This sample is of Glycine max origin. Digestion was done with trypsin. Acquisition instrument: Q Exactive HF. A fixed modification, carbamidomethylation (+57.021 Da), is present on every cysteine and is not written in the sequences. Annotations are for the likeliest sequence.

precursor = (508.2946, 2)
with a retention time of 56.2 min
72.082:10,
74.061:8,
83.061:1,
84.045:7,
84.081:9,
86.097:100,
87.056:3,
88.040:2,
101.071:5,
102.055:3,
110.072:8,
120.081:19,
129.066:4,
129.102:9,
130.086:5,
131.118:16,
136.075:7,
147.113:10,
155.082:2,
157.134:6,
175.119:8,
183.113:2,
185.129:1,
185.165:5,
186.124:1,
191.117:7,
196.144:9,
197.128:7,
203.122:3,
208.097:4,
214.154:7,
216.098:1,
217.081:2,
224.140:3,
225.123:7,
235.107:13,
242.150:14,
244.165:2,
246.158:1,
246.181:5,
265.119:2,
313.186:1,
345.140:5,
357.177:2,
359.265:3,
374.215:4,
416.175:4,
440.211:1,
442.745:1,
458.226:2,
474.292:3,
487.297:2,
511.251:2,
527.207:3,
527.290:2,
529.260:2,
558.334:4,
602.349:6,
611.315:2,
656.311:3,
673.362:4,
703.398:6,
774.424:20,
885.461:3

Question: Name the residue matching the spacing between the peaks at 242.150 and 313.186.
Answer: A gap of 71.036 fits alanine (A), residue mass 71.037.

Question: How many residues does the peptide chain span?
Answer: 10 residues.

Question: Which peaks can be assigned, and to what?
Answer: y1+ +K = 147.113 | y2+ +V = 246.181 | y3+ +I = 359.265 | y4+ +D = 474.292 | y6+ +GA = 602.349 | y7+ +T = 703.398 | b2+ +IQ = 242.150 | b3+ +A = 313.186 | y1-H2O+ = 129.102 | y1-NH3+ = 130.086 | y9-NH3+ = 885.461 | y9-H2O++ = 442.745 | b2-H2O+ = 224.140 | b2-NH3+ = 225.123 | a2+ = 214.154 | internal GA = 129.066 | internal TGAD = 345.140 | internal GADI = 357.177 | immonium V = 72.082 | immonium T = 74.061 | immonium Q-NH3 = 84.045 | immonium K-NH3 = 84.081 | immonium L/I = 86.097 | immonium D = 88.040 | immonium Q = 101.071

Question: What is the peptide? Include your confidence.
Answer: IQATGADIVK
Confidence: firm, 99%

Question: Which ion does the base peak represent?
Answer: For m/z 86.097, the assignment is immonium L/I: the immonium ion of leucine or isoleucine.

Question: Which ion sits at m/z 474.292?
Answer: m/z 474.292 = y4+; the last 4 residues (DIVK), charge 1+.